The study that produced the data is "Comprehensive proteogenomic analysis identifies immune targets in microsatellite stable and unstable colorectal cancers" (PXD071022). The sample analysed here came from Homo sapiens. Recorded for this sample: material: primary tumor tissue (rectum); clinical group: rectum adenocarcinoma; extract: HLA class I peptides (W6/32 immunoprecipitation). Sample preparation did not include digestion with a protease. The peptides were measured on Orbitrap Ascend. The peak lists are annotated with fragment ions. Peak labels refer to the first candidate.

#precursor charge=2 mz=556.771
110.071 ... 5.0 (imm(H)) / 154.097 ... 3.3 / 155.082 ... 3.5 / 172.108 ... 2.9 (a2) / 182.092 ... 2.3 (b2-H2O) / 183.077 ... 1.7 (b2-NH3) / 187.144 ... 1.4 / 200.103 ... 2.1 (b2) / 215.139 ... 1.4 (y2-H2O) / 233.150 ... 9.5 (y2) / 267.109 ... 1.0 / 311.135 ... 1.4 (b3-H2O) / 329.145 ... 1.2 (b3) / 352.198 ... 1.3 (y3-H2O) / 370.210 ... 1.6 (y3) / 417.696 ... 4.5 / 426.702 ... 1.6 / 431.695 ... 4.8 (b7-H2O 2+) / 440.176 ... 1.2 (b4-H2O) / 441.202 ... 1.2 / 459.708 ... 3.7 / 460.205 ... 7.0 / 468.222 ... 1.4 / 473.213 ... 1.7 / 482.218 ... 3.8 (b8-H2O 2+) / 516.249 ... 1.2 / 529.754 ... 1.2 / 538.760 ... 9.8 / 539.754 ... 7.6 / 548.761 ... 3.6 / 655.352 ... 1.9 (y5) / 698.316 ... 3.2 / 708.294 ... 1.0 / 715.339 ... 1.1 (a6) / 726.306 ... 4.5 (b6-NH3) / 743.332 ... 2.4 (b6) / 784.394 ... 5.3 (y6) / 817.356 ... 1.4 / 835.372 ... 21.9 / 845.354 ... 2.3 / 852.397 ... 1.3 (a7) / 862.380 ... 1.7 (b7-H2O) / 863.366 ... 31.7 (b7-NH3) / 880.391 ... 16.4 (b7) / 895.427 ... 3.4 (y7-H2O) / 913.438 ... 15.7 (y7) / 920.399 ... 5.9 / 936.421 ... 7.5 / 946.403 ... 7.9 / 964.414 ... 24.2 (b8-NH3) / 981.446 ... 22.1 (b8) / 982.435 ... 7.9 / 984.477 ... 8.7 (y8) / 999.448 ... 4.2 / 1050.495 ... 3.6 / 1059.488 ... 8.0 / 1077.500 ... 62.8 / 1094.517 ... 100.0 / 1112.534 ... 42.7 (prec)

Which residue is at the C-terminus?
L/I, that is, leucine or isoleucine.

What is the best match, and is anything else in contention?
QAEEREHTL
Estimated confidence: very high

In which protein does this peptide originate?
TRIO and F-actin-binding protein (TRIOBP, Q9H2D6), residues 2222 to 2230.

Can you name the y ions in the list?
y2, y3, y5, y6, y7 and y8.

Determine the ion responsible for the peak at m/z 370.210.
The peak at m/z 370.210 is y3: the last 3 residues (HTL), charge 1+.

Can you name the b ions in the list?
b2, b3, b6, b7 and b8.